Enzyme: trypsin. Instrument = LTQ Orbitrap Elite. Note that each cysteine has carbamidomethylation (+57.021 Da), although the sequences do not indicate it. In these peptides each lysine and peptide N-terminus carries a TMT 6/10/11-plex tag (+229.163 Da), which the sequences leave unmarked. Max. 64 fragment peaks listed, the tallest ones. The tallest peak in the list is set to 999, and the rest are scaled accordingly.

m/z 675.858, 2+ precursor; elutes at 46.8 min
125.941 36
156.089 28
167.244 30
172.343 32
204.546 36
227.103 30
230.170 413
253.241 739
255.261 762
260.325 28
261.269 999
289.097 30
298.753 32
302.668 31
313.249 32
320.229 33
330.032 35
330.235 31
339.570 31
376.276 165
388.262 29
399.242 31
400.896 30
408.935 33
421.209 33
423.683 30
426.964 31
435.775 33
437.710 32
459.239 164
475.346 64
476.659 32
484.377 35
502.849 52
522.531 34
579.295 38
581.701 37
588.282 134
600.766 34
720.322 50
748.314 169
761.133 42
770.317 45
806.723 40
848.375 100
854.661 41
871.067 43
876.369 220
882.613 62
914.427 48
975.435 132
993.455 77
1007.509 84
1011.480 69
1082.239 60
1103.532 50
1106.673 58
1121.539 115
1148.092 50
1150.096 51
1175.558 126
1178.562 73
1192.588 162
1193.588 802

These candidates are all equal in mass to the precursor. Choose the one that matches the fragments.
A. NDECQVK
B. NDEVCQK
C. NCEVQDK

(A)
Matched b and y ions per candidate: 8 for A, 5 for B and 3 for C.

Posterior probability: 98%
Ion assignments: 230.170 = intact tag | 376.276 = y1 | 459.239 = b2 | 475.346 = y2 | 588.282 = b3 | 720.322 = a4 | 748.314 = b4 | 848.375 = a5 | 876.369 = b5 | 975.435 = b6 | 1007.509 = y6